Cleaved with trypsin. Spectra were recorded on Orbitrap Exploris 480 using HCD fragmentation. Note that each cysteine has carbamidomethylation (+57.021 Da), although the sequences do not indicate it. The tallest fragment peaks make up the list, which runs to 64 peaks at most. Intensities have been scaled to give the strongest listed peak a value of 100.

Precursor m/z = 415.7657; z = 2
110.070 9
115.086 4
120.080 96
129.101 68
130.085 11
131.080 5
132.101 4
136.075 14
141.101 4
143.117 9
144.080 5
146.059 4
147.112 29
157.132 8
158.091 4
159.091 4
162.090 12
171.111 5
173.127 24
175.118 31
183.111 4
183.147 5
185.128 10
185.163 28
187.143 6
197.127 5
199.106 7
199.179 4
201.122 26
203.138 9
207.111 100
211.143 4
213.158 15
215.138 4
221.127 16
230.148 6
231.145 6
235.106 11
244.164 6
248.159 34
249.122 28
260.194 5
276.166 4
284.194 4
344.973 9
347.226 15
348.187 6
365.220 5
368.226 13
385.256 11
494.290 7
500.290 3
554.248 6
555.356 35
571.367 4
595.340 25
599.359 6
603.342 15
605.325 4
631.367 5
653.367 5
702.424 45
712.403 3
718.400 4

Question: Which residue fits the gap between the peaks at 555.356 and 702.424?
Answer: Observed difference: 147.068. Matching residue: phenylalanine (F). Residue mass: 147.068.

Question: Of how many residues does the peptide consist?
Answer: Peptide length = 7 residues.

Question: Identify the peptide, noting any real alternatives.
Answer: KFGLPIR, probable, 85%; alternatively none of these, unlikely, 15%

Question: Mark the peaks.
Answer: 175.118 (y1), 385.256 (y3), 555.356 (y5), 702.424 (y6), 276.166 (b2), 158.091 (y1-NH3), 368.226 (y3-NH3), 120.080 (imm F)

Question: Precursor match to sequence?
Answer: The deviation from the calculated m/z of 415.7660 is -0.7 ppm.